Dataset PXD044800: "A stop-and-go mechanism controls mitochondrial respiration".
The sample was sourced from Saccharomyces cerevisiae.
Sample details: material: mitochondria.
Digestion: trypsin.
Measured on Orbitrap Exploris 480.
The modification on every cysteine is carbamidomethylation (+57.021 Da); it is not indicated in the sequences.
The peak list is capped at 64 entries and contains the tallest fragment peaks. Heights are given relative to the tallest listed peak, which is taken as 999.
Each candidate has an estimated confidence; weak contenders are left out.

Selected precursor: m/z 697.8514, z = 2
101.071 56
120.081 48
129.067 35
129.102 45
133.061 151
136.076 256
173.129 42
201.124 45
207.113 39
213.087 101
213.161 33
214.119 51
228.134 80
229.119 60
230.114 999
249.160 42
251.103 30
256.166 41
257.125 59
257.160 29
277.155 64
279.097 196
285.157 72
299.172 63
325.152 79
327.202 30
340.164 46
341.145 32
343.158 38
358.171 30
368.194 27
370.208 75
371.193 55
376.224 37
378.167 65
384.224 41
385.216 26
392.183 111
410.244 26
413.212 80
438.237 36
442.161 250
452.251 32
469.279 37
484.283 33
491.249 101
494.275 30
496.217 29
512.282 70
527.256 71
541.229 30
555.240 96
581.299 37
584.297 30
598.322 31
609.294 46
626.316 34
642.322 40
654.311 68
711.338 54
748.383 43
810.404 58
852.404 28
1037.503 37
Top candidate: YDYLVVGVGAQPN, secure
Calculated monoisotopic mass: 1393.6878 Da; Error: +0.3 ppm; Cleavages seen: 9 of 12; Protein's organism: Saccharomyces cerevisiae; Peptide ends: one end was not made by the enzyme; Residues the ladder does not order: Y1-D2, V8-A10
Peaks accounted for:
133.061	y1
230.114	y2
358.171	y3
642.322	y7
279.097	b2
442.161	b3
555.240	b4
654.311	b5
810.404	b7
213.087	y2-NH3
340.164	y3-H2O
341.145	y3-NH3
251.103	a2
626.316	a5
129.067	internal GA
213.161	internal LV
214.119	internal GVG
228.134	internal VGA
249.160	internal YL-CO
256.166	internal VVG
257.125	internal GAQ
277.155	internal YL
285.157	internal GVGA
376.224	internal YLV
392.183	internal DYL
491.249	internal DYLV
101.071	imm(Q)
136.076	imm(Y)